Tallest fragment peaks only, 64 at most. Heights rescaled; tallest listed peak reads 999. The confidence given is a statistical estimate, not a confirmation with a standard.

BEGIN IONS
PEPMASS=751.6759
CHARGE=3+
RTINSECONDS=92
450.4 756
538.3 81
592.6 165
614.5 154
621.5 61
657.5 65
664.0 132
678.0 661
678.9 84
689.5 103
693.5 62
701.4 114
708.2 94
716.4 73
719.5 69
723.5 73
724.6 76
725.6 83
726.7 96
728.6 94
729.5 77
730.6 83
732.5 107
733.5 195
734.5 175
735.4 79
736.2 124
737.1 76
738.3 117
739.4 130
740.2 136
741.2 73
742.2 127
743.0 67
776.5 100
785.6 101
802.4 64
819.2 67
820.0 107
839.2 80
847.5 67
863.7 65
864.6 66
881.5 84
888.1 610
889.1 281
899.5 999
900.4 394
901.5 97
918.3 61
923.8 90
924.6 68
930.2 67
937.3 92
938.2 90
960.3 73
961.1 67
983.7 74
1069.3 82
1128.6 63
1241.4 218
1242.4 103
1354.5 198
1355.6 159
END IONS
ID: GFEIDNYMVDGIPTYFESR, probability 90%
Modifications: none; Chemical formula: C102H145N23O33S; Calculated monoisotopic mass: 2252.0096 Da; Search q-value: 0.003; Precursor neutral mass: 2252.006 Da; Order not shown by the fragments: G1-E3, I4-Y7, M8-G11, F16-R19
Assignments: 538.3 (y4), 701.4 (y5), 802.4 (y6), 899.5 (y7), 450.4 (y7(2+)), 708.2 (y12(2+)), 960.3 (y16(2+)), 839.2 (b7), 1241.4 (b11), 621.5 (b11(2+)), 1354.5 (b12), 678.0 (b12(2+)), 726.7 (b13(2+)), 881.5 (y7-H2O), 592.6 (b10(2+) or y10(2+)), 1069.3 (b9 or y9), 900.4 (y7 13C), 1242.4 (b11 13C), 1355.6 (b12 13C)

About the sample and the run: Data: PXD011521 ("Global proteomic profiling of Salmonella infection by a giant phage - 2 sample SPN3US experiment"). The peptides come from proteins digested with trypsin. For these measurements the instrument was LTQ Orbitrap Velos. The fragment scans are low resolution (about ±0.5 m/z).